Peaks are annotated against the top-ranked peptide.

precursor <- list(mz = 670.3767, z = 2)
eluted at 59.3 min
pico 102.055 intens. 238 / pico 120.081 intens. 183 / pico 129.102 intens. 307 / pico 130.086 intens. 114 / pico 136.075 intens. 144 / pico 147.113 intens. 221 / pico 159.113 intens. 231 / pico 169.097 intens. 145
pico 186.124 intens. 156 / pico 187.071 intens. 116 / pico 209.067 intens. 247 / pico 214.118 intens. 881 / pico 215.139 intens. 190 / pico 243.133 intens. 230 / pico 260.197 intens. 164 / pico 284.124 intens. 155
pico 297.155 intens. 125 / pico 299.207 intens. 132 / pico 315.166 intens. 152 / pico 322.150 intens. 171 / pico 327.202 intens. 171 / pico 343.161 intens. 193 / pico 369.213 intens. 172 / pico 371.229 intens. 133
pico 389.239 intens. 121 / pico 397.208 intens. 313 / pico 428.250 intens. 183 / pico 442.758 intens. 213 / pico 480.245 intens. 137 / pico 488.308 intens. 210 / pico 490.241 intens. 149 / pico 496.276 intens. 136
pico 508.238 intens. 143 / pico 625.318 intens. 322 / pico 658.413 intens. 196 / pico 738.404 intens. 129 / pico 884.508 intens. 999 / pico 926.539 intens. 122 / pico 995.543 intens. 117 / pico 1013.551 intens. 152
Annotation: 147.113 -> y1, 260.197 -> y2, 389.239 -> y3, 488.308 -> y4, 658.413 -> y6, 884.508 -> y8, 442.758 -> y8^2, 1013.551 -> y9, 214.118 -> b3, 327.202 -> b4, 129.102 -> y1-H2O, 130.086 -> y1-NH3, 371.229 -> y3-H2O, 995.543 -> y9-H2O, 186.124 -> a3, 299.207 -> a4, 187.071 -> internal EG, 215.139 -> internal LE-CO, 243.133 -> internal LE, 284.124 -> internal PEG, 397.208 -> internal PEGI, 496.276 -> internal PEGIV, 625.318 -> internal PEGIVE, 102.055 -> imm E
Interpretation: GGVLEPEGIVEIK - confident
Calculated monoisotopic mass: 1338.7395 Da
Backbone bonds with an ion: 8 of 12
Source protein: Acetyl-CoA carboxylase, isoform A (Acc, A1Z784)
Position in protein: 2246-2258

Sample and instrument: The origin of the sample is Drosophila melanogaster. The digestion used trypsin. Run on Q Exactive, fragmented with HCD.